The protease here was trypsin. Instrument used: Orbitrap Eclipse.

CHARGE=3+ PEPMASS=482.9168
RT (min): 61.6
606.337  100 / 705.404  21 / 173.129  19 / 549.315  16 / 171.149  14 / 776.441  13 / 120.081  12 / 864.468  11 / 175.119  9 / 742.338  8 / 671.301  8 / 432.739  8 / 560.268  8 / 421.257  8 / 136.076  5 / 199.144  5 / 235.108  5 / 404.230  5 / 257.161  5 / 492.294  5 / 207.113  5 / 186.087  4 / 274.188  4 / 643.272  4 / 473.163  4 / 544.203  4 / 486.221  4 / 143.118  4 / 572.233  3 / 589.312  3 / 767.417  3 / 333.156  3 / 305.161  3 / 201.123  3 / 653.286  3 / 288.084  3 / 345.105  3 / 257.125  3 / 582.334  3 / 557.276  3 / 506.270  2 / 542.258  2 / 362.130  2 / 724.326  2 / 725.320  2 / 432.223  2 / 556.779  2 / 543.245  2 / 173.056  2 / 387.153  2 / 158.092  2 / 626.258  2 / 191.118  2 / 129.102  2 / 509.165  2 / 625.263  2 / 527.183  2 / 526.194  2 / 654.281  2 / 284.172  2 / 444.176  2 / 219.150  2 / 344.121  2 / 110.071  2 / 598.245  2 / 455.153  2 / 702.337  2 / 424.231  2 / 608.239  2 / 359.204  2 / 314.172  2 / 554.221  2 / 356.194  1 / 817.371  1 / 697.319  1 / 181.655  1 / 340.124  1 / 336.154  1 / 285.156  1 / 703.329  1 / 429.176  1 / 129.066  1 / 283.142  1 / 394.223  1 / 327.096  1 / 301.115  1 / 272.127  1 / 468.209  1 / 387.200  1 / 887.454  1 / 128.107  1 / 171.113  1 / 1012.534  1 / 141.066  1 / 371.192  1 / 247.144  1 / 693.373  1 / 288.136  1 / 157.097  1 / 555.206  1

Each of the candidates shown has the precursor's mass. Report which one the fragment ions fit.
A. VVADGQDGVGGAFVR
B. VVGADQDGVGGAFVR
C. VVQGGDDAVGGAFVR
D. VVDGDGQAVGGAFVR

Option D, VVDGDGQAVGGAFVR.

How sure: almost certain, 99%
Annotation:
120.08: imm(F)
129.07: int(GA)
129.10: int(VG-28)
143.12: int(AV-28)
157.10: int(VG)
158.09: y1-17
171.11: int(AV)
171.15: a2
173.06: int(DG)
175.12: y1
186.09: int(GQ)
199.14: b2
219.15: int(FV-28)
247.14: int(FV)
257.13: int(GQA)
257.16: y2-17
272.13: int(VDG)
274.19: y2
285.16: int(AVGG)
288.08: int(DGD)
301.12: int(DGQ)
314.17: b3
333.16: int(GGAF)
345.11: int(DGDG)
356.19: int(GQAV)
371.19: b4
387.15: int(VDGD)
404.23: y3-17
421.26: y3
468.21: b5-18
486.22: b5
492.29: y4
543.25: b6
549.32: y5
589.31: y6-17
606.34: y6
653.29: b7-18
671.30: b7
705.40: y7
724.33: b8-18
742.34: b8
776.44: y8